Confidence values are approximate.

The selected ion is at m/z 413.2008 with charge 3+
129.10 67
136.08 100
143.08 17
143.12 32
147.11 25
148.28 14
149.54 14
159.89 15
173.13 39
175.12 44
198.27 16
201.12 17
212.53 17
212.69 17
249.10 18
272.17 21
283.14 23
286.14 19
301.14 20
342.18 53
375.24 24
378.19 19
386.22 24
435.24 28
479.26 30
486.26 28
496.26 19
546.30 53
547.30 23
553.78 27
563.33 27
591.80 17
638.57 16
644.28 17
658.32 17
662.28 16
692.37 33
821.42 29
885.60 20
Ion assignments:
y1 175.12
y2 272.17
y3 435.24
y4 563.33
y5 692.37
y6 821.42
y8++ 496.26
y9++ 553.78
y4-NH3 546.30
internal DGI 286.14
immonium Y 136.08
Rank 1: MDGIEEKYPR (0.99)
PTMs: none
Elemental formula: C53H84N14O18S
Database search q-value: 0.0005
Protein: FAS-associated death domain protein (Fadd, Q61160)
Residues whose order the peaks leave open: G3-I4

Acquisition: Sample species: Mus musculus. The protease here was trypsin. Recorded with HCD fragmentation (instrument: Orbitrap Exploris 480).